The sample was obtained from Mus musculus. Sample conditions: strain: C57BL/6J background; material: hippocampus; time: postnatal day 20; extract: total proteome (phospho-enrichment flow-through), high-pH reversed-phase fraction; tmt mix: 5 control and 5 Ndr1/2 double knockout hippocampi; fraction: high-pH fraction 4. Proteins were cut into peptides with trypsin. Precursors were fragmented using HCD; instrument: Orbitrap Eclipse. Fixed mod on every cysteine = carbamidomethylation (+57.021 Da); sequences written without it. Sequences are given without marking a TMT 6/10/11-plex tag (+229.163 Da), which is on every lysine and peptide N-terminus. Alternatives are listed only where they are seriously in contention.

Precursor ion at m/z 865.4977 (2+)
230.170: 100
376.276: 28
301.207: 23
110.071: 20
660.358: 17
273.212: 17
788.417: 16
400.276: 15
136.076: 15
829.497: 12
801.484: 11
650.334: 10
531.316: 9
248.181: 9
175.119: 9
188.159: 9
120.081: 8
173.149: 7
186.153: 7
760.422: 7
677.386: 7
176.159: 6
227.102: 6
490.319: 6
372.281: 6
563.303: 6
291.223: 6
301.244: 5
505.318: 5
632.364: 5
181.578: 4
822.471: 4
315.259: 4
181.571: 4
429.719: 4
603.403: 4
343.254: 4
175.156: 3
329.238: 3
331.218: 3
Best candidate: AVMEQIPEINK
Conf.: high, 99%
Modifications: only the fixed ones
Monoisotopic mass: 1728.9850 Da
Matched intensity: 60%
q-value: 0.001
Protein: Exportin-5 (Xpo5, Q924C1)
Location: 1113-1123
Taxon: Mus musculus
Precursor neutral mass: 1728.981 Da
Order not shown by the fragments: P7-E8
Annotated peaks: 230.170: tag ion, 273.212: a(1), 301.207: b(1), 372.281: a(2), 376.276: y(1), 400.276: b(2), 490.319: y(2), 531.316: b(3), 603.403: y(3), 632.364: a(4), 660.358: b(4), 760.422: a(5), 788.417: b(5), 829.497: y(5)